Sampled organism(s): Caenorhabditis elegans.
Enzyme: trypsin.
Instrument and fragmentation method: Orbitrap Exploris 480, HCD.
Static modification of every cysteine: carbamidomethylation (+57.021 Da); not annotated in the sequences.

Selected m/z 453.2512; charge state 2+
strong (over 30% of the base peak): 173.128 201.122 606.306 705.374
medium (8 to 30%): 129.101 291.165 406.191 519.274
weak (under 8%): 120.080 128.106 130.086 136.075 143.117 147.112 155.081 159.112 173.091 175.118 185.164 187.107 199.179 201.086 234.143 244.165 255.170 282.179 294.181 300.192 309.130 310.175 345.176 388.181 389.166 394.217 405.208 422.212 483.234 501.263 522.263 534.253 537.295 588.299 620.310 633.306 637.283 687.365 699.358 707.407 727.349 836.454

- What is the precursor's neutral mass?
  In daltons, 904.488, from (m/z − 1.00728) × 2.

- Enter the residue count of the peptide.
  Peptide length = 9 residues.

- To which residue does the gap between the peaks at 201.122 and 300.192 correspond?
  Between the peaks lies a gap of 99.070, matching valine (V), for which the residue mass is 99.068.

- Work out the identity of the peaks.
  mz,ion
147.112,y1+
234.143,y2+
291.165,y3+
406.191,y4+
519.274,y5+
606.306,y6+
705.374,y7+
201.122,b2+
300.192,b3+
129.101,y1-H2O+
130.086,y1-NH3+
388.181,y4-H2O+
389.166,y4-NH3+
501.263,y5-H2O+
588.299,y6-H2O+
687.365,y7-H2O+
282.179,b3-H2O+
173.128,a2+
159.112,int VS-CO
187.107,int VS

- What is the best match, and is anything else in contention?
  SLVSLN(deam)GSK (confident, 99%)

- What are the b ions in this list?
  b2 and b3.

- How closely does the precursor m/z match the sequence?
  Error in ppm: +1.4 (calculated m/z 453.2506).

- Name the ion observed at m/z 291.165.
  The peak at m/z 291.165 belongs to y3+, i.e. the last 3 residues (GSK), charge 1+.

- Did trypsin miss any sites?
  The peptide contains none.